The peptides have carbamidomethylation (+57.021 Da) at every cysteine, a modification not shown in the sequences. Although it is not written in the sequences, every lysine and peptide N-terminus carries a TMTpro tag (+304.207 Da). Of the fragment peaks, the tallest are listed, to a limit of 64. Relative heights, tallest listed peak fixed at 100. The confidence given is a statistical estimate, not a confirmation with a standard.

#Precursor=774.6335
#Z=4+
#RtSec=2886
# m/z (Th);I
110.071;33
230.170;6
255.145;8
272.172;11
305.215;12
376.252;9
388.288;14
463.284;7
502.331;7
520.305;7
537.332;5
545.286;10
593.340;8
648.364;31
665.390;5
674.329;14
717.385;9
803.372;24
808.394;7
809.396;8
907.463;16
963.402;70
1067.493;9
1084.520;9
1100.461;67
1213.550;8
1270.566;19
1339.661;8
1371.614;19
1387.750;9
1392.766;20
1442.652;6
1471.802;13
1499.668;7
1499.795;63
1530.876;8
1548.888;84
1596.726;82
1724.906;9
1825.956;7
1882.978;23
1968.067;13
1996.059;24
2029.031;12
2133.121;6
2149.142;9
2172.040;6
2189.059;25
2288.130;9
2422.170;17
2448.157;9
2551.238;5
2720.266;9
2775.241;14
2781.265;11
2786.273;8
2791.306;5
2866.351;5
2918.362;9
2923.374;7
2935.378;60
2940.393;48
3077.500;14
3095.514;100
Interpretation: ASGQCVCKPGATGLHCEECLPR
Conf.: near certain
Modified residues: only the fixed ones
Formula: C115[13C]14H213N35[15N]4O40S4
Precursor mass error: -0.5 ppm
Cleavages seen: 19 of 21
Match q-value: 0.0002
Order not shown by the fragments: C19-L20, P21-R22
Ion assignments:
110.071 → imm. H
255.145 → y2-NH3
272.172 → y2
305.215 → whole tag
376.252 → b1
463.284 → b2
520.305 → b3
545.286 → y4
593.340 → int(CK)
648.364 → b4
674.329 → y5
803.372 → y6
808.394 → b5
907.463 → b6
963.402 → y7
1067.493 → b7
1100.461 → y8
1213.550 → y9
1270.566 → y10
1371.614 → y11
1442.652 → y12
1471.802 → a8
1499.668 → y13
1499.795 → b8
1596.726 → y14
1724.906 → b11
1825.956 → b12
1882.978 → b13
1968.067 → a14
1996.059 → b14
2029.031 → y15
2133.121 → b15
2172.040 → y16-NH3
2189.059 → y16
2288.130 → y17
2448.157 → y18
2551.238 → b18
2720.266 → y21
3095.514 → prec

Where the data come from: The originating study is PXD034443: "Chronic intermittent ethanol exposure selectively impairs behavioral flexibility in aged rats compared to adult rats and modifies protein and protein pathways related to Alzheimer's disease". Organism(s): Rattus norvegicus. Sample conditions: material: hippocampus; time: young adult (8 weeks old at start); tmt mix: ethanol gavage and water gavage rats; fraction: 2. The digest was prepared with trypsin. MS/MS acquired on Q Exactive HF.